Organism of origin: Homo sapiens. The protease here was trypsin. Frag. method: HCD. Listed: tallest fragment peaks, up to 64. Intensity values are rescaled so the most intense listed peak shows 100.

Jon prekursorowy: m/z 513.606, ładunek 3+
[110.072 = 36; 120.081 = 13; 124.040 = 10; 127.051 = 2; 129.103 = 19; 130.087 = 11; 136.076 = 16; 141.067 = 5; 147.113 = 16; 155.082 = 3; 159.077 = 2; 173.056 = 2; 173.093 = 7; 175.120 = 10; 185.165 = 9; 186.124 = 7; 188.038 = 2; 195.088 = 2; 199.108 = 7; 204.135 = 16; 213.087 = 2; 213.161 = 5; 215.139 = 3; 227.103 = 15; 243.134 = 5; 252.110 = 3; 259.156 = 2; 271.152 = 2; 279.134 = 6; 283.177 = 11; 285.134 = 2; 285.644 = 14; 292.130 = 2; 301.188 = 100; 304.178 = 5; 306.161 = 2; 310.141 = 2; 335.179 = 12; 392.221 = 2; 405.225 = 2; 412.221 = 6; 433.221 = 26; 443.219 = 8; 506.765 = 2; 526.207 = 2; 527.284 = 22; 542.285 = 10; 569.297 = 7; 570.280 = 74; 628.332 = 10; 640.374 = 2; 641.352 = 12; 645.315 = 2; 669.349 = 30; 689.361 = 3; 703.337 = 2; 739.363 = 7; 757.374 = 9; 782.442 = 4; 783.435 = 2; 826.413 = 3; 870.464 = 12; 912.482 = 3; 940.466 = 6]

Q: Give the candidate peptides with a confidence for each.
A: RFQ[Deamidated]HVIETPEPGK
Match probability: 99%

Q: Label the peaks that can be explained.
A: 110.072 is imm(H), 120.081 is imm(F), 129.103 is y1-H2O, 130.087 is y1-NH3, 147.113 is y1, 155.082 is internal PG, 185.165 is internal VI-CO, 186.124 is y2-H2O, 199.108 is internal TP, 204.135 is y2, 213.161 is internal VI, 215.139 is internal IE-CO, 227.103 is internal PE, 243.134 is internal IE, 283.177 is y3-H2O, 285.644 is b4 2+, 301.188 is y3, 304.178 is b2, 335.179 is b5 2+, 405.225 is a3, 412.221 is y4-H2O, 433.221 is b3, 506.765 is b8 2+, 527.284 is y5, 542.285 is a4, 570.280 is b4, 628.332 is y6, 641.352 is a5, 669.349 is b5, 739.363 is y7-H2O, 757.374 is y7, 870.464 is y8

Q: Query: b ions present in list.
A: b2, b3, b4, b5 and b8.